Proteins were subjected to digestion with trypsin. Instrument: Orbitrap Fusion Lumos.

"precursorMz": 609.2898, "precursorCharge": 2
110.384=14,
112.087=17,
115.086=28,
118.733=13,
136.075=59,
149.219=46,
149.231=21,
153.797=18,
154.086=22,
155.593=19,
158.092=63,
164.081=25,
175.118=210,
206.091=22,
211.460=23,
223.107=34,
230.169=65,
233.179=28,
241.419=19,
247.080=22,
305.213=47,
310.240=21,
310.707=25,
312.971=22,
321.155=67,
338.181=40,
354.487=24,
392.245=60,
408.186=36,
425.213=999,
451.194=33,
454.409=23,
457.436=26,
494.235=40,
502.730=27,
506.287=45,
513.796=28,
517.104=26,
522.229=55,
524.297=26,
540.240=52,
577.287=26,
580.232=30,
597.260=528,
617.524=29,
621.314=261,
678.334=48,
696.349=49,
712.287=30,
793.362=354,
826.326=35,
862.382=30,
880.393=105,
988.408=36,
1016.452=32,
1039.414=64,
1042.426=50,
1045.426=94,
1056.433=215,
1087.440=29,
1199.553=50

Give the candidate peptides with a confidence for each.
1. (+304.21)-SNDGN(+0.98)SYR: secure, 99%

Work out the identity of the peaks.
m/z 175.118: y1
m/z 338.181: y2
m/z 425.213: y3
m/z 540.240: y4
m/z 597.260: y5
m/z 712.287: y6
m/z 826.326: y7
m/z 392.245: b1
m/z 506.287: b2
m/z 621.314: b3
m/z 678.334: b4
m/z 793.362: b5
m/z 880.393: b6
m/z 158.092: y1-NH3
m/z 321.155: y2-NH3
m/z 408.186: y3-NH3
m/z 522.229: y4-H2O
m/z 580.232: y5-NH3
m/z 862.382: b6-H2O
m/z 112.087: immonium R-NH3
m/z 136.075: immonium Y
m/z 305.213: tag ion

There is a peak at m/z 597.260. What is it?
Peak m/z 597.260 -> y5: the last 5 residues (GNSYR), charge 1+.

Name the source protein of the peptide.
NADH dehydrogenase [ubiquinone] 1 alpha subcomplex subunit 10, mitochondrial (Ndufa10, Q99LC3), residues 123 to 130.

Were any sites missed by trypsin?
No missed cleavages.

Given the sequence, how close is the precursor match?
Calculation gives m/z 609.2895, hence an error of +0.5 ppm.